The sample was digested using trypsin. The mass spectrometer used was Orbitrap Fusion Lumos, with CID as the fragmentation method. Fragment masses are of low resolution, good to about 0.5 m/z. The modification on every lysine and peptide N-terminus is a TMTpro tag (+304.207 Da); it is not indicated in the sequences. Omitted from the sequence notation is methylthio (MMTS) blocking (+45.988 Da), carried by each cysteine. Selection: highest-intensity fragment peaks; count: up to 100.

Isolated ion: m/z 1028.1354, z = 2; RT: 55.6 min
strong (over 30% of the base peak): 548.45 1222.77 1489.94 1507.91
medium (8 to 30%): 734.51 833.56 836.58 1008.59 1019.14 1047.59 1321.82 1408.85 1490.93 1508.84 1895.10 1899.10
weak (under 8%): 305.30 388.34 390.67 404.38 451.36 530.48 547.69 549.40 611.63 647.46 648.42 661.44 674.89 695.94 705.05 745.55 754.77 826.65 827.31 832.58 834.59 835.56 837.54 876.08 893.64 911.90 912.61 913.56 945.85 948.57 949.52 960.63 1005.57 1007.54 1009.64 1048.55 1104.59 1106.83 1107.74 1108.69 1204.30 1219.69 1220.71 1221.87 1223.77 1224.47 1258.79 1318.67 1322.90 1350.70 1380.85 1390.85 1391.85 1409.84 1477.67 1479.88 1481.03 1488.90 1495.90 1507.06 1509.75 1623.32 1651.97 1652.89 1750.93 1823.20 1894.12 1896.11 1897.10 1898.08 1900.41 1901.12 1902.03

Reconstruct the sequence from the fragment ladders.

Precursor m/z 1028.1354 at 2+ works out to 2054.256 Da neutral mass.

We read the y series from the C-terminus, starting from water plus a proton (19.018):
y1 451.36: +432.34 = K(+304.21)
y2 548.45: +97.09 = P
y3 647.46: +99.01 = V
y4 734.51: +87.05 = S
y5 833.56: +99.05 = V
y6 948.57: +115.01 = D
y7 1047.59: +99.02 = V
y9 1219.69: +172.10 = maybe A + T, or D + G; order not shown
y10 1651.97: +432.28 = K(+304.21)
End of the y ladder to MH+: 403.29 = V with the terminal +304.21

The b series goes from the N-terminus, and its starting value is a proton (1.007):
b2 836.58: +835.57 = maybe K(+304.21) + V, after taking off the terminal +304.21; order not shown
b3 893.64: +57.06 = G
b4 1008.59: +114.95 = D
b5 1107.74: +99.15 = V
b6 1222.77: +115.03 = D
b7 1321.82: +99.05 = V
b8 1408.85: +87.03 = S
b9 1507.91: +99.06 = V
From the final b ion to the whole peptide (MH+ minus water): 529.34 = maybe K(+304.21) + P; order not shown

VKGDVDVSVPK is the matched peptide, and its calculated mass is 2054.256 Da.

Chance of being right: 99%
Interpreted peaks:
ion	m/z
y1	451.36
y2	548.45
y2 M+1	549.40
y3	647.46
y3 M+1	648.42
b8++	705.05
y4	734.51
y10++	826.65
y5	833.56
y5 M+1	834.59
b2	836.58
b2 M+1	837.54
b3	893.64
y6	948.57
y6 M+1	949.52
b4	1008.59
b4 M+1	1009.64
precursor-H2O++	1019.14
y7	1047.59
y7 M+1	1048.55
b5	1107.74
b5 M+1	1108.69
y9	1219.69
y9 M+1	1220.71
b6	1222.77
b6 M+1	1223.77
b7	1321.82
b7 M+1	1322.90
b8-H2O	1390.85
b8	1408.85
b8 M+1	1409.84
a9	1479.88
b9-H2O	1489.94
b9	1507.91
b9 M+1	1508.84
y10	1651.97
y10 M+1	1652.89